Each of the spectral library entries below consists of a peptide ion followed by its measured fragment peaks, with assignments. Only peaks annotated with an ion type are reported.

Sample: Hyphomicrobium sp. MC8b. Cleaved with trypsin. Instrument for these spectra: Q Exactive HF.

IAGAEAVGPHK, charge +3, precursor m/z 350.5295
86.097,100 (imm(L/I))
129.102,44 (y1-H2O)
84.081,26 (imm(K-NH3))
110.072,16 (imm(H))
438.246,15 (y4)
102.055,11 (imm(E))
608.348,10 (y6)
157.133,9 (a2)
147.113,8 (y1)
284.171,8 (y2)
258.110,8 (internal-GAE)
381.227,7 (y3)
292.140,7 (internal-GPH)
537.316,7 (y5)
200.104,7 (internal-AGA)
266.161,6 (y2-H2O)
329.146,6 (internal-AGAE)
130.086,5 (y1-NH3)
363.213,4 (y3-H2O)
420.233,4 (y4-H2O)
737.395,4 (y7)
84.045,3 (imm(E-H2O))
185.129,2 (b2)
242.151,2 (b3)
360.196,2 (y7-H2O(2+))
272.126,2 (internal-AEA)
Match confidence: 99%

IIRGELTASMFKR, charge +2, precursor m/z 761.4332
175.119,100 (y1)
1347.744,48 (b12)
1139.589,48 (y10)
752.920,35 (prec-NH3(2+))
199.180,31 (a2)
953.522,24 (y8)
383.276,19 (b3)
1219.649,18 (b11)
1278.660,17 (y11-NH3)
752.422,15 (prec-H2O(2+))
1191.649,15 (a11)
1072.578,14 (b10)
639.836,13 (y11-NH3(2+))
840.439,13 (y7)
286.187,13 (y2-NH3)
1044.584,13 (a10)
120.081,12 (imm(F))
941.534,12 (b9)
569.339,11 (b5)
648.346,9 (y11(2+))
112.087,9 (imm(R-NH3))
227.176,9 (b2)
276.169,9 (internal-FK)
158.093,7 (y1-NH3)
157.108,4 (y1-H2O)
303.214,4 (y2)
1122.559,4 (y10-NH3)
1082.568,4 (y9)
433.255,3 (y3-NH3)
355.278,3 (a3)
1391.735,3 (y12-NH3)
440.297,3 (b4)
Match confidence: 99%

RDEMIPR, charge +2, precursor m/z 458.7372
70.066,100 (imm(P))
86.097,58 (imm(L/I))
255.145,54 (y2-NH3)
175.119,51 (y1)
450.223,38 (prec-NH3(2+))
532.217,37 (b4)
112.087,32 (imm(R-NH3))
401.177,27 (b3)
272.171,23 (y2)
158.092,18 (y1-NH3)
515.191,15 (b4-NH3)
516.298,15 (y4)
272.135,14 (b2)
384.151,10 (b3-NH3)
255.109,9 (b2-NH3)
104.053,9 (imm(M))
157.108,8 (y1-H2O)
504.223,8 (a4)
628.270,8 (b5-NH3)
385.257,4 (y3)
373.180,4 (a3)
245.076,3 (internal-DE)
376.116,3 (internal-DEM)
84.045,2 (imm(E-H2O))
Match confidence: 99%

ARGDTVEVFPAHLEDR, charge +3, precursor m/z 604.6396
729.352,100 (b7)
837.421,67 (y7)
175.119,43 (y1)
828.419,35 (b8)
947.498,28 (a9)
335.169,25 (y5(2+))
701.361,25 (a7)
532.274,24 (y4)
740.369,24 (y6)
669.331,24 (y5)
290.145,21 (y2)
800.423,19 (a8)
600.310,17 (b6)
984.486,13 (y8)
400.193,13 (b4)
501.239,12 (b5)
975.488,11 (b9)
158.092,6 (y1-NH3)
251.150,5 (internal-HL)
419.192,4 (y3)
306.156,4 (internal-PAH)
201.124,4 (internal-TV)
Match confidence: 99%

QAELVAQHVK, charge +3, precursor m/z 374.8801
86.097,100 (imm(L/I))
110.072,49 (imm(H))
311.135,46 (b3-H2O)
84.045,43 (imm(E-H2O))
102.055,34 (imm(E))
424.218,32 (b4-H2O)
182.092,29 (b2-H2O)
84.081,28 (imm(K-NH3))
147.113,25 (y1)
129.102,22 (y1-H2O)
582.335,22 (y5)
183.076,20 (b2-NH3)
130.087,17 (y1-NH3)
215.139,15 (internal-EL-CO)
101.071,12 (a1)
436.232,10 (internal-VAQH)
565.307,9 (y5-NH3)
365.195,9 (internal-QHV)
511.296,9 (y4)
329.145,9 (b3)
291.671,7 (y5(2+))
201.087,6 (internal-AE)
681.399,6 (y6)
312.118,6 (b3-NH3)
172.108,3 (a2)
494.269,3 (y4-NH3)
173.092,3 (internal-AE-CO)
243.134,3 (internal-EL)
Match confidence: 99%

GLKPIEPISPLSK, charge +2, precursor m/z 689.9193
129.102,100 (y1-H2O)
741.449,19 (y7)
1080.623,18 (y10)
444.281,17 (y4)
234.145,10 (y2)
340.188,9 (internal-PIE)
531.311,8 (y5)
298.176,7 (internal-PIS)
143.118,6 (a2)
147.112,5 (y1)
870.488,4 (y8)
852.475,4 (y8-H2O)
280.164,3 (internal-PIS-H2O)
637.349,3 (internal-PIEPIS)
130.086,2 (y1-NH3)
281.197,1 (b3-H2O)
595.344,1 (internal-PISPLS)
437.236,1 (internal-PIEP)
983.566,1 (y9)
216.134,1 (y2-H2O)
550.321,1 (internal-PIEPI)
508.311,1 (internal-PISPL)
Match confidence: 99%